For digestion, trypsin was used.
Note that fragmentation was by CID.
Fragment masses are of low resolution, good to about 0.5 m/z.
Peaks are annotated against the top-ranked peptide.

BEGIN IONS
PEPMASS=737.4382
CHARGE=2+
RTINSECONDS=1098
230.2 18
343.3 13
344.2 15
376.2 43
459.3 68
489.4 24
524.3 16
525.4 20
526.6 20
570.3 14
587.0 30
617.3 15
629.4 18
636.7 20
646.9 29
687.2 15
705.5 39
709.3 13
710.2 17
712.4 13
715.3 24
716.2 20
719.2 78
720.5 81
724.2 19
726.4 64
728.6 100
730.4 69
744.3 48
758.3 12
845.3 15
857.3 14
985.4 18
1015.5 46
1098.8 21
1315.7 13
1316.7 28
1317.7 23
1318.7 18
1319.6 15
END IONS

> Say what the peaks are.
- 344.2: b1
- 376.2: y1
- 459.3: b2
- 489.4: y2
- 617.3: y3
- 629.4: b4
- 726.4: b5-H2O
- 728.6: parent-H2O++
- 730.4: y4
- 744.3: b5
- 845.3: y5
- 857.3: b6
- 985.4: b7
- 1015.5: y7
- 1098.8: b8

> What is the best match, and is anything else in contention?
(tmt)-NDGLDIQLK(tmt) (99%)

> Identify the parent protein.
Protein diaphanous homolog 3 (DIAPH3, Q9NSV4), residues 382 to 390.

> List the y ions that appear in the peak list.
y1, y2, y3, y4, y5 and y7.

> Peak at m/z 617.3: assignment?
The ion observed at m/z 617.3 is y3. It represents the last 3 residues (QLK), charge 1+.

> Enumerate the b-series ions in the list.
b1, b2, b4, b5, b6, b7 and b8.